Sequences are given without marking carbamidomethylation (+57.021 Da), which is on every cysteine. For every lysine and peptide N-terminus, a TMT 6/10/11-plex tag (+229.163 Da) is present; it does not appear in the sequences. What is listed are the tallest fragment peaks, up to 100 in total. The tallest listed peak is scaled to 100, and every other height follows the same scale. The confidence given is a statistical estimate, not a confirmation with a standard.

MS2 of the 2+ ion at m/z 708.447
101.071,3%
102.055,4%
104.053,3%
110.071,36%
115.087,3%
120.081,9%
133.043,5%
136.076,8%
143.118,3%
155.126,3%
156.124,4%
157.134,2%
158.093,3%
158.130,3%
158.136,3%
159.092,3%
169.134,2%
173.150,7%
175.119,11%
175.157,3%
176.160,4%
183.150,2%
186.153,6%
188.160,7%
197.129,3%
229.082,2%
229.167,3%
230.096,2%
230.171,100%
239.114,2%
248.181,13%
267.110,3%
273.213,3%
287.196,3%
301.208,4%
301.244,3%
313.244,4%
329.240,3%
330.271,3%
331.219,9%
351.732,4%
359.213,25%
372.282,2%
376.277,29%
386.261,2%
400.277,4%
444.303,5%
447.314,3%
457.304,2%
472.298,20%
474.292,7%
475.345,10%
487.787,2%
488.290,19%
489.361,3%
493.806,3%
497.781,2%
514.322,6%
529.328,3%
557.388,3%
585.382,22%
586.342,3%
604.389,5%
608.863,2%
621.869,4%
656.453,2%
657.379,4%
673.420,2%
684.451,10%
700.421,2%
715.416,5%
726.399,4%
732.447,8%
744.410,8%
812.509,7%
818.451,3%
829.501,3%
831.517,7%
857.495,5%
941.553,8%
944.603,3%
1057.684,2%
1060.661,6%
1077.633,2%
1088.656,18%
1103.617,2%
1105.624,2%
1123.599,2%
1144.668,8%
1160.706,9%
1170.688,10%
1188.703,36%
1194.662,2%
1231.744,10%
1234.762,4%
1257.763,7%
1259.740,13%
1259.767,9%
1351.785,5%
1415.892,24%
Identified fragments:
| m/z | ion |
|---|---|
| 376.277 | y1 |
| 475.345 | y2 |
| 604.389 | y3 |
| 732.447 | y4 |
| 831.517 | y5 |
| 944.603 | y6 |
| 1057.684 | y7 |
| 359.213 | b1 |
| 472.298 | b2 |
| 585.382 | b3 |
| 684.451 | b4 |
| 812.509 | b5 |
| 941.553 | b6 |
| 715.416 | y4-NH3 |
| 331.219 | a1 |
| 444.303 | a2 |
| 557.388 | a3 |
| 656.453 | a4 |
| 1415.892 | prec |
| 101.071 | immonium Q |
| 102.055 | immonium E |
| 230.171 | intact tag |
First choice: ELLVQEVK
Confidence: 0.99
Explained intensity: 42%
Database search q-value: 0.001
Order not fixed by the main ion series: none

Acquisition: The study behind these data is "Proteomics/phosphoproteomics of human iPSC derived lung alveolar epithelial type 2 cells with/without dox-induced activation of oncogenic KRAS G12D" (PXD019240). The biological material was derived from Homo sapiens. Recorded for this sample: strain: iPSC line with NKX2-1 GFP and SFTPC tdTomato reporters; material: iPSC-derived alveolar epithelial type 2 cells; genotype: doxycycline-inducible KRAS G12D in AAVS1; extract: whole proteome; tmt mix: doxycycline vs vehicle. Proteolysis was carried out with trypsin. The instrument in this experiment was Q Exactive HF-X. The software merged each recognised isotope cluster into one peak at charge 1.